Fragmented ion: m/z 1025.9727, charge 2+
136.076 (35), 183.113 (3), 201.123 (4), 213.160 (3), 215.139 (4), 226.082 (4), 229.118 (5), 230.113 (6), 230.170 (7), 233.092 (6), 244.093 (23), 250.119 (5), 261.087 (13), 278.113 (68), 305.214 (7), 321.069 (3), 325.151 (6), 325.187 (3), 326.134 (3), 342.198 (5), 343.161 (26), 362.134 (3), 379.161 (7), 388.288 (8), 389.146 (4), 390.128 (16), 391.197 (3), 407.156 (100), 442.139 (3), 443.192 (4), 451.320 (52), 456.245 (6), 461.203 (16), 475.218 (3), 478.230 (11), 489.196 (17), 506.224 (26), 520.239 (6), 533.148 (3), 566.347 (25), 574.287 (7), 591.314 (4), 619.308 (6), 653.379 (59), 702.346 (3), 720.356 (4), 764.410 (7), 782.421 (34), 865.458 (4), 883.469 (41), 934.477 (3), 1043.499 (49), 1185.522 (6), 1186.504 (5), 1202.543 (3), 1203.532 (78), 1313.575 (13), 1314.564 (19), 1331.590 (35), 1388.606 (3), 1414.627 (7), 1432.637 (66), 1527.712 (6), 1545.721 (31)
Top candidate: YNEVLTQC[Carbamidomethyl]C[Carbamidomethyl]TESDK[TMTpro]
ID confidence: 0.99
Modified residues: carbamidomethylation on C8, carbamidomethylation on C9 and a TMTpro tag on K14
Formula: C78[13C]7H136N20[15N]2O32S2
Error: +0.0 ppm
Matched intensity: 91%
Bonds covered: 12 of 13
From protein: Albumin (Alb, P02770)
Residues: 185-198
Species: Rattus norvegicus
Residues the ladder does not order: Y1-N2
Matched peaks:
  136.076 imm. Y
  201.123 int EV-CO
  213.160 int VL
  215.139 int LT
  226.082 int NE-H2O
  229.118 int EV
  230.113 int TQ
  244.093 int NE
  250.119 a2+
  261.087 b2-NH3+
  278.113 b2+
  305.214 cleaved tag
  321.069 int C[Carbamidomethyl]C[Carbamidomethyl]
  325.151 int NEV-H2O
  343.161 int NEV
  379.161 a3+
  389.146 b3-H2O+
  390.128 b3-NH3+
  407.156 b3+
  451.320 y1+
  456.245 int NEVL
  478.230 a4+
  489.196 b4-NH3+
  506.224 b4+
  566.347 y2+
  591.314 a5+
  619.308 b5+
  653.379 y3+
  702.346 b6-H2O+
  720.356 b6+
  764.410 y4-H2O+
  782.421 y4+
  865.458 y5-H2O+
  883.469 y5+
  1043.499 y6+
  1185.522 y7-H2O+
  1186.504 y7-NH3+
  1203.532 y7+
  1313.575 y8-H2O+
  1314.564 y8-NH3+
  1331.590 y8+
  1414.627 y9-H2O+
  1432.637 y9+
  1527.712 y10-H2O+
  1545.721 y10+

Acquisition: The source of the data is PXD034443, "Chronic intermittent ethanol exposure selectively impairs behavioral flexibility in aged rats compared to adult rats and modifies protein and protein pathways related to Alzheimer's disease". Taxonomy: Rattus norvegicus. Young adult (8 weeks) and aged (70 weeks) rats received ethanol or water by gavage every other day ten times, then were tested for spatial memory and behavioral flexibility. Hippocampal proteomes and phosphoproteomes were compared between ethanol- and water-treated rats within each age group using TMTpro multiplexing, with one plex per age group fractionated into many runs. Experimental condition: material: hippocampus; time: young adult (8 weeks old at start); tmt mix: ethanol gavage and water gavage rats; fraction: 8. Digest: trypsin. Run on Q Exactive HF.